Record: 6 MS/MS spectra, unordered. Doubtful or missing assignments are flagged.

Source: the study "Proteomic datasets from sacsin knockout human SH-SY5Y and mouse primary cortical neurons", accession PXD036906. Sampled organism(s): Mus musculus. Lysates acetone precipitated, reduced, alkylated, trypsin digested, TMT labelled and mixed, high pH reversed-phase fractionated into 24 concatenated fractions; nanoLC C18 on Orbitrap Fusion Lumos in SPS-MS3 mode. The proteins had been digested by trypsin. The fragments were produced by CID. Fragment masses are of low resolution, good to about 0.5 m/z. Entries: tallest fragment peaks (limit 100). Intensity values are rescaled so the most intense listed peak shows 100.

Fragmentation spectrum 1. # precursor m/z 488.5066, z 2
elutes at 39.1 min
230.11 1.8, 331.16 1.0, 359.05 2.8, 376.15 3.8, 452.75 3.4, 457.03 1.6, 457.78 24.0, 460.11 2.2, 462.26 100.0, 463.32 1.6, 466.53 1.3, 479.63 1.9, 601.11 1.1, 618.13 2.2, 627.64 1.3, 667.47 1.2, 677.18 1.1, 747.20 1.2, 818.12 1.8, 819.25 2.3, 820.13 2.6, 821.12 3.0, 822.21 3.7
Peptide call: unassigned

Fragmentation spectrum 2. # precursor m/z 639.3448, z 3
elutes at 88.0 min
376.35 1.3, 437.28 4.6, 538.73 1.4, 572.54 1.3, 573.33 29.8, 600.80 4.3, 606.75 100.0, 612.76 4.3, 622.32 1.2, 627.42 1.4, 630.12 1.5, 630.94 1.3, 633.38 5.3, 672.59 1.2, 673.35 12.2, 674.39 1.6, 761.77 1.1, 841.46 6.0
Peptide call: [TMT6plex]-NNRPAFFS[Phospho]PSLK[TMT6plex] (confidence 60%)
Fragment ions:
- b(8)-H3PO4++, 573.33
- parent-H3PO4+++, 606.75
- parent-H2O+++, 633.38
- y(4), 673.35
- y(4) M+1, 674.39

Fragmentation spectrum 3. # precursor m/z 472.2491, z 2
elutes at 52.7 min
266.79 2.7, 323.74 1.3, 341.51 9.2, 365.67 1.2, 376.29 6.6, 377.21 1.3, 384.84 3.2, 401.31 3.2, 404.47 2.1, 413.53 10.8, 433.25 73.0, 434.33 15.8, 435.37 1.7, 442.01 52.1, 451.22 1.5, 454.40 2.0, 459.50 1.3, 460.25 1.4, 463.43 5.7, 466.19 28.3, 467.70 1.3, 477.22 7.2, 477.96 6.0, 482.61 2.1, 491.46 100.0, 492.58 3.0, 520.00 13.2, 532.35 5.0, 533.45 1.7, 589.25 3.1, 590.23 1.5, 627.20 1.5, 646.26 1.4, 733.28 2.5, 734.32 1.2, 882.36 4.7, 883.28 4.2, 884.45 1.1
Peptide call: none found

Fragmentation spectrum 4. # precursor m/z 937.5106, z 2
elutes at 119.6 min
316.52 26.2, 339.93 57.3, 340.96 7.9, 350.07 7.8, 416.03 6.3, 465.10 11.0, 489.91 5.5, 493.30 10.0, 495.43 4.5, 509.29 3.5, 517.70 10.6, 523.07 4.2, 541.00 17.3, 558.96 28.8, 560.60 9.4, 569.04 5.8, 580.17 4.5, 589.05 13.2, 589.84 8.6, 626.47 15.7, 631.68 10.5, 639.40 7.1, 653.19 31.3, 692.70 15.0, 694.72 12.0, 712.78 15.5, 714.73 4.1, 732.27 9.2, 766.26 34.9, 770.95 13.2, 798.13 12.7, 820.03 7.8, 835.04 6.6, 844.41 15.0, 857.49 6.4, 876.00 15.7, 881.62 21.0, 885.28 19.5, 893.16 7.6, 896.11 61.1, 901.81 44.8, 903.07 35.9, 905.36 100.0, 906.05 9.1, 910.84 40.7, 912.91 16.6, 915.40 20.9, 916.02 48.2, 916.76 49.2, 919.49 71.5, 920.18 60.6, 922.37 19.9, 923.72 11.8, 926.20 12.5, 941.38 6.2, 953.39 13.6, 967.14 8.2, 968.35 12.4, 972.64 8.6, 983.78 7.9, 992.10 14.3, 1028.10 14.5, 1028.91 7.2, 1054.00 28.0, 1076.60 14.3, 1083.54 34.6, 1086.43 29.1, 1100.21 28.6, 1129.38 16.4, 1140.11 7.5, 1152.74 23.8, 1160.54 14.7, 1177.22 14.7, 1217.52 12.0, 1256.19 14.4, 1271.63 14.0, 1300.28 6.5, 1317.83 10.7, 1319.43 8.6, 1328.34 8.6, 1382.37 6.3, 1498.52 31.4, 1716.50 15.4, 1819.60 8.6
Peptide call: unassigned

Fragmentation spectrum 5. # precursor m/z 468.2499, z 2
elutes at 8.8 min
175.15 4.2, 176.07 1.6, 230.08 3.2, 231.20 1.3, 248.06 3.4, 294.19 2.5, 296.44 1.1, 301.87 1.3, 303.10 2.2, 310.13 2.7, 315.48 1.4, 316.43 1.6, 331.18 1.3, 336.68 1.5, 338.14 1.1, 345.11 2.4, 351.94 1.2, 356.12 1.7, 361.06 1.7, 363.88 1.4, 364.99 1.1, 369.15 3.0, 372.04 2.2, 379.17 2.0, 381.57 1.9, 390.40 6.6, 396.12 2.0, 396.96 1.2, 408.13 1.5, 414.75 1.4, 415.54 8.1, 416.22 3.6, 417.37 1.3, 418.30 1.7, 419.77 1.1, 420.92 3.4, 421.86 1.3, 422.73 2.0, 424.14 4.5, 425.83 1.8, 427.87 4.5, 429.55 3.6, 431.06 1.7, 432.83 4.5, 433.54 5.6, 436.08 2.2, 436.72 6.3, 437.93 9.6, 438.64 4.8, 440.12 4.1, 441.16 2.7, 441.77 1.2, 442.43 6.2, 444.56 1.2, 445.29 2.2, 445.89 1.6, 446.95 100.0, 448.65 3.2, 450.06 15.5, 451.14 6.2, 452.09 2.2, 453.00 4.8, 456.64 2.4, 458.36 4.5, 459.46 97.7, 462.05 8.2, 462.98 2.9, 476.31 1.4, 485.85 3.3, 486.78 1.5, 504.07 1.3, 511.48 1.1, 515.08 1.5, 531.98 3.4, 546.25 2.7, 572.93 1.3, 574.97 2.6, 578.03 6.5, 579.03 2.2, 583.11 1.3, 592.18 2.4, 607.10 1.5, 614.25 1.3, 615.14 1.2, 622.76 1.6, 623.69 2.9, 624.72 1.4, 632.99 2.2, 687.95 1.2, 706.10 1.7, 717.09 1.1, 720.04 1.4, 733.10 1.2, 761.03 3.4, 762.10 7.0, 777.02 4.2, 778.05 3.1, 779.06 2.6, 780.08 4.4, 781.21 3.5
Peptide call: [TMT6plex]-MAGGSGAR (confidence 20%); else [TMT6plex]-C[Carbamidomethyl]AATGAR (confidence 5%)
Fragment ions (top candidate):
- y(1), 175.15
- y(3), 303.10
- y(5), 446.95
- parent-H2O++, 459.46
- b(4), 546.25

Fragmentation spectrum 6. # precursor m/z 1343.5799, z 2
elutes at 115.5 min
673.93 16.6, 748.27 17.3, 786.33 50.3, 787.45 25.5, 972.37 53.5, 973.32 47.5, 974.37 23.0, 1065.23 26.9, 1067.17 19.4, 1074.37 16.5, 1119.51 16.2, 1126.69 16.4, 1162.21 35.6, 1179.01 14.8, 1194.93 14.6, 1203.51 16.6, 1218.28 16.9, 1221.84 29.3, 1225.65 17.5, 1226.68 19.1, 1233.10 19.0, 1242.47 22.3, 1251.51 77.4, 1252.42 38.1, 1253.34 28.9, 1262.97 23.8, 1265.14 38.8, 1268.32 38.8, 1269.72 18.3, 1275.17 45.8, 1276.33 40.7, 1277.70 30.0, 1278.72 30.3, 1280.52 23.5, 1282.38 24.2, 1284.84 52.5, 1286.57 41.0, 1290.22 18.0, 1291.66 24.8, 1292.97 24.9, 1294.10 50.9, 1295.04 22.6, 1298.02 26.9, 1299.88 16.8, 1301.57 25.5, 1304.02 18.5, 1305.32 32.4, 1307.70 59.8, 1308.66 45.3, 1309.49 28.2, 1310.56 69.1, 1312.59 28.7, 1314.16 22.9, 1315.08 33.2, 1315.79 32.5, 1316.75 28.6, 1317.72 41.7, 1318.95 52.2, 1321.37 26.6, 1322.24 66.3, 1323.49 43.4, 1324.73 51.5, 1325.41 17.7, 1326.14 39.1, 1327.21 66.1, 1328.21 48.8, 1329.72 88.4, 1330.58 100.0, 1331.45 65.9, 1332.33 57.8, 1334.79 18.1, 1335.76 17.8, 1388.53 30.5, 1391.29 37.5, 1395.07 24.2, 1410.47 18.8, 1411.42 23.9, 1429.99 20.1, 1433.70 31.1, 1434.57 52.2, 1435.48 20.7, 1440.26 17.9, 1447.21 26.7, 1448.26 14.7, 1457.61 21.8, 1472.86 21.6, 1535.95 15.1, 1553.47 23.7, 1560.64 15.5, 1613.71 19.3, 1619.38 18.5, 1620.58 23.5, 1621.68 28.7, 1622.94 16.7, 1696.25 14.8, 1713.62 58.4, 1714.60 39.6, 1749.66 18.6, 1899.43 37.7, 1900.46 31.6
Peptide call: unknown